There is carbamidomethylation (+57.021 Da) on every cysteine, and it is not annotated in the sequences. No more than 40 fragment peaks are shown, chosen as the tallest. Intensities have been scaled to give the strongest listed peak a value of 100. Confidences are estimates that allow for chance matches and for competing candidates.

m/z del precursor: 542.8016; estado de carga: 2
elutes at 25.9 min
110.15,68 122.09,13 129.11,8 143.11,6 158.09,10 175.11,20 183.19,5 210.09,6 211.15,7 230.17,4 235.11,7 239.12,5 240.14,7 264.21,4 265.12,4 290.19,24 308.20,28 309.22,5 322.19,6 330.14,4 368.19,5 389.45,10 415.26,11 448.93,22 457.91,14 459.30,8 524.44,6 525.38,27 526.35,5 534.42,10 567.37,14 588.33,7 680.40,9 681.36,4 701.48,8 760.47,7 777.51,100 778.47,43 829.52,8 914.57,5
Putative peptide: AVHPLYTQR, secure, 99%
PTMs: none
Error: +5.6 ppm
Matched intensity: 68%
Bonds covered: 6 of 8
Protein match: methionine--tRNA ligase (Tb10.70.6470, Q38C91)
Position in protein: 111-119
Taxon: Trypanosoma brucei
Stretches of unproven order: A1-V2, T7-Q8
Annotation:
* 110.15 = imm(H)
* 143.11 = a2
* 158.09 = y1-NH3
* 175.11 = y1
* 290.19 = b3-H2O
* 308.20 = b3
* 389.45 = y6(2+)
* 448.93 = y7-H2O(2+)
* 457.91 = y7(2+)
* 567.37 = y4
* 680.40 = y5
* 681.36 = b6
* 760.47 = y6-NH3
* 777.51 = y6
* 778.47 = y6 isotope
* 914.57 = y7

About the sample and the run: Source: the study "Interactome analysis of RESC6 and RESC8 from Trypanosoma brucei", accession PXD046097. The biological source of the sample is Trypanosoma brucei. Recorded for this sample: strain: procyclic form 29-13; material: mitochondrial extract; extract: streptavidin pulldown of biotinylated proteins; genotype: RESC8-TurboID, RESC14 RNAi. Protein cleavage by trypsin. The mass spectrometer used was Orbitrap Fusion Lumos, with HCD as the fragmentation method. Fragment tolerance: 0.5 m/z.